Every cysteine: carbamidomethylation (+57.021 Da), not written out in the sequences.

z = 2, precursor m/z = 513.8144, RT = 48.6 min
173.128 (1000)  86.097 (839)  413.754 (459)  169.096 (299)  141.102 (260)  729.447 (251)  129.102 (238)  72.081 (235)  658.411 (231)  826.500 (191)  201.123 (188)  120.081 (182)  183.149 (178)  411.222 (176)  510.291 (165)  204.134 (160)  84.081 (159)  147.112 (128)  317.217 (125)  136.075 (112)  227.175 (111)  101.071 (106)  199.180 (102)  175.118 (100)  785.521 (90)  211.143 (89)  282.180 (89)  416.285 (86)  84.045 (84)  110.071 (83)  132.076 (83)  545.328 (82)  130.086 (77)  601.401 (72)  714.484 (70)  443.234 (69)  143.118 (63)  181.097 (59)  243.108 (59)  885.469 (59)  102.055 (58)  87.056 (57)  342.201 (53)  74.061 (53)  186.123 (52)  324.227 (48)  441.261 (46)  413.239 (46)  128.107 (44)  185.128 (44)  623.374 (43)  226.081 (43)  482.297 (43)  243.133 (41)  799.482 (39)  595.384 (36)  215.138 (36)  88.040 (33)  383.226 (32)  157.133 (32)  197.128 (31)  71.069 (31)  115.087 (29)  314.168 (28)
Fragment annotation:
- imm. V, 72.081
- a1+, 74.061
- imm. E-H2O, 84.045
- imm. K-NH3, 84.081
- imm. L/I, 86.097
- imm. E, 102.055
- y1-H2O+, 129.102
- y1-NH3+, 130.086
- internal PA-CO, 141.102
- y1+, 147.112
- internal AL-CO, 157.133
- internal PA, 169.096
- a2+, 173.128
- internal AL, 185.128
- y2-H2O+, 186.123
- internal VP, 197.128
- b2+, 201.123
- y2+, 204.134
- internal LE-CO, 215.138
- internal LE, 243.133
- internal PAL, 282.180
- internal ALE, 314.168
- y3+, 317.217
- internal LEV, 342.201
- internal PALE, 411.222
- internal ALEV, 413.239
- y8++, 413.754
- y4+, 416.285
- b5+, 482.297
- internal PALEV, 510.291
- y5+, 545.328
- internal PALEVL, 623.374
- y6+, 658.411
- y7+, 729.447
- y8+, 826.500
Top hit: TVPALEVLGK, probability 0.99
PTMs: none
Molecular formula: C47H83N11O14
Precursor neutral mass: 1025.614 Da
Order not fixed by the main ion series: T1-V2

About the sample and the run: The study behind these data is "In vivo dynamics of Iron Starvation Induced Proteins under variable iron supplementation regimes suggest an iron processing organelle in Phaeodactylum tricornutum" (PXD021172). The sample material stems from Phaeodactylum tricornutum. The sample: material: cells. Proteins were digested with trypsin. Acquired on Q Exactive Plus.